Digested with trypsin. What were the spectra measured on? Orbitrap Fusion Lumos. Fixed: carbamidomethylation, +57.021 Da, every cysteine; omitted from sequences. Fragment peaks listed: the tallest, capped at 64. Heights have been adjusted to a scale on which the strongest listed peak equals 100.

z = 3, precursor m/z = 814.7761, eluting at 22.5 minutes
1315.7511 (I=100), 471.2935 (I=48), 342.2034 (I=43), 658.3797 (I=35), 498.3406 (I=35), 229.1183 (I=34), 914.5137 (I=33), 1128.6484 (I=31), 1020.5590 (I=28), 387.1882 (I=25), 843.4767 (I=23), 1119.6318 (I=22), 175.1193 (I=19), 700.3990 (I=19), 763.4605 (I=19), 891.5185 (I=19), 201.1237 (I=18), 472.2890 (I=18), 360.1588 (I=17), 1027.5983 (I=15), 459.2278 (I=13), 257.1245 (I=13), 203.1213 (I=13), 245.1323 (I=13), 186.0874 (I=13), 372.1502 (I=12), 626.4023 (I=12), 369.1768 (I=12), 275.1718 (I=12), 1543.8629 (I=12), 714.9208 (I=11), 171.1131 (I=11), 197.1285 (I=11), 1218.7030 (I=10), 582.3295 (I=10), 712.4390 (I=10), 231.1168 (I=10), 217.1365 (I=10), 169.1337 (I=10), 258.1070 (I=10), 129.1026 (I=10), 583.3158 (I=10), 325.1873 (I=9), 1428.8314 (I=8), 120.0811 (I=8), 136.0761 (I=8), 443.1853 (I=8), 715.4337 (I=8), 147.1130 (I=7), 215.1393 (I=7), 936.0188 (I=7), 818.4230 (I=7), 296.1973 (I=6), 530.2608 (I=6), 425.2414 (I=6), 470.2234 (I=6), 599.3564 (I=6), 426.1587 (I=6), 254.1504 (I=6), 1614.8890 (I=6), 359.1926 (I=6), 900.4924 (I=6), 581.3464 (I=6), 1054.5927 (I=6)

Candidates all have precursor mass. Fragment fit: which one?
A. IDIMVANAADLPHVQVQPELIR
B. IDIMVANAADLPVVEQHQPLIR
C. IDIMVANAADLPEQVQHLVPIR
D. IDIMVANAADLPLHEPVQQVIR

Candidate B.

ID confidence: 99%
What each peak is: 175.1193 is y1 | 498.3406 is y4 | 626.4023 is y5 | 763.4605 is y6 | 891.5185 is y7 | 1020.5590 is y8 | 1119.6318 is y9 | 1218.7030 is y10 | 1315.7511 is y11 | 658.3797 is y11^2+ | 1428.8314 is y12 | 714.9208 is y12^2+ | 1543.8629 is y13 | 1614.8890 is y14 | 843.4767 is y15^2+ | 900.4924 is y16^2+ | 936.0188 is y17^2+ | 229.1183 is b2 | 342.2034 is b3 | 201.1237 is a2 | 169.1337 is internal-PV-CO | 171.1131 is internal-VA | 186.0874 is internal-AN | 197.1285 is internal-PV | 203.1213 is internal-MV-CO | 217.1365 is internal-IM-CO | 231.1168 is internal-MV | 245.1323 is internal-IM | 257.1245 is internal-ANA | 258.1070 is internal-EQ | 296.1973 is internal-PVV | 360.1588 is internal-DIM | 372.1502 is internal-NAAD | 425.2414 is internal-DLPV | 459.2278 is internal-DIMV